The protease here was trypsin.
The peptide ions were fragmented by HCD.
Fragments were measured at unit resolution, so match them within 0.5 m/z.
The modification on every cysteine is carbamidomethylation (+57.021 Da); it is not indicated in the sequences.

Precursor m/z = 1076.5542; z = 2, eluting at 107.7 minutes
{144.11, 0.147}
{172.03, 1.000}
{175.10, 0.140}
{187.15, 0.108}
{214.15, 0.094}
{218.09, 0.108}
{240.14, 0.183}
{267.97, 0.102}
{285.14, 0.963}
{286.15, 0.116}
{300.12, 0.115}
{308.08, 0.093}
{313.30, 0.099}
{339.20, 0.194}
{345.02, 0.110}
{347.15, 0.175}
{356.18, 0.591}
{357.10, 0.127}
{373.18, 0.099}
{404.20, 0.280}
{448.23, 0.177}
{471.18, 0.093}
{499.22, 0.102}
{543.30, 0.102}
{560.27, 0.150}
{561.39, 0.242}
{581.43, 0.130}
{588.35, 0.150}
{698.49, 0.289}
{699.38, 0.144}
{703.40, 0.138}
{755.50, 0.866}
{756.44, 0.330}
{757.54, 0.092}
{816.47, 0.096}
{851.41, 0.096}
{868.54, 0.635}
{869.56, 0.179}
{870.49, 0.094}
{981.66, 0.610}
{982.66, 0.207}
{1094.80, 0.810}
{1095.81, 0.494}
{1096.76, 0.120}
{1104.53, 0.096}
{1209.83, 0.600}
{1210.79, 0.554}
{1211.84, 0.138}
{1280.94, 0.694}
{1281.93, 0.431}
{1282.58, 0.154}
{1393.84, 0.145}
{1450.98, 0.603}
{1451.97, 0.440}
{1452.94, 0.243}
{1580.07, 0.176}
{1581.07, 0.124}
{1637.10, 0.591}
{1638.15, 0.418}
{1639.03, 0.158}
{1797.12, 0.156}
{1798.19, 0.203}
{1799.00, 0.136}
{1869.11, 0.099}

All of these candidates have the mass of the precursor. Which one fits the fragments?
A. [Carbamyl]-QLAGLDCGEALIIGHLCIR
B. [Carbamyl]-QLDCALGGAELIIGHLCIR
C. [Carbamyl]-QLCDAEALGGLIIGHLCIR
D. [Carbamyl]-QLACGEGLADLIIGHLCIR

D, i.e. [Carbamyl]-QLACGEGLADLIIGHLCIR. Count the b and y ions that match: 14 for A, 11 for B, 11 for C and 18 for D.

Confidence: 90%
Marked peaks: 144.11: a1 | 172.03: b1 | 175.10: y1 | 285.14: b2 | 339.20: b3-NH3 | 356.18: b3 | 357.10: b3 13C | 448.23: y3 | 499.22: b4-NH3 | 543.30: y4-H2O | 561.39: y4 | 698.49: y5 | 699.38: y5 13C | 755.50: y6 | 756.44: y6 13C | 851.41: y7-NH3 | 868.54: y7 | 869.56: y7 13C | 981.66: y8 | 982.66: y8 13C | 1094.80: y9 | 1095.81: y9 13C | 1209.83: y10 | 1210.79: y10 13C | 1280.94: y11 | 1281.93: y11 13C | 1393.84: y12 | 1450.98: y13 | 1451.97: y13 13C | 1580.07: y14 | 1581.07: y14 13C | 1637.10: y15 | 1638.15: y15 13C | 1797.12: y16 | 1798.19: y16 13C